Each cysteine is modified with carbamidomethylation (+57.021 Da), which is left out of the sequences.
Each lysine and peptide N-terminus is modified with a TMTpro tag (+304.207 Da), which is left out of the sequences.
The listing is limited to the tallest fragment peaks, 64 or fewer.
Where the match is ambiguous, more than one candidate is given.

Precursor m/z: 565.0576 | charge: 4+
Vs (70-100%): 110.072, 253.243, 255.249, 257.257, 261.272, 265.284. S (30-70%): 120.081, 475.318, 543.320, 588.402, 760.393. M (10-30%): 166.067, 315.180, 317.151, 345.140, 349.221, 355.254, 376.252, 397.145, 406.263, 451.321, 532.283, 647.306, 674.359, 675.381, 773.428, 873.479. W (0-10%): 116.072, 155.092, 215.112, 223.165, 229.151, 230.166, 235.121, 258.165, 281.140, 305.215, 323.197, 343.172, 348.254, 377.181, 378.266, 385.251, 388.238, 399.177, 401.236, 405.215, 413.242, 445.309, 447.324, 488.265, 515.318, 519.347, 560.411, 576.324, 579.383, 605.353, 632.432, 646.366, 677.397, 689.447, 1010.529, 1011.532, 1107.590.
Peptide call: THMVVSNTLEDFQK
Conf.: very likely
Close rivals: -
Modified residues: only the fixed ones; Formula: C87[13C]14H163N21[15N]4O30S; Calculated mass: 2256.2069 Da; Matched intensity: 19%; Cleavages seen: 6 of 13; Measured neutral mass: 2256.201 Da; Residues whose order the peaks leave open: V5-F12
Ions assigned: 110.07 [immonium H], 120.08 [immonium F], 305.22 [whole tag], 378.27 [a1], 406.26 [b1], 451.32 [y1], 515.32 [a2], 543.32 [b2], 579.38 [y2], 646.37 [a3], 674.36 [b3], 773.43 [b4]

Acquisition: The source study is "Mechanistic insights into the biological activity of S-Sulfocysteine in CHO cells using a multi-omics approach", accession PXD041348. organism=Cricetulus griseus. Sample details: run type: fraction series; strain: CHO-K1 GS; material: cells; extract: tryptic peptides, high pH reversed-phase fraction; fraction: fraction 3. Cleaved with trypsin. Data acquired on timsTOF Pro.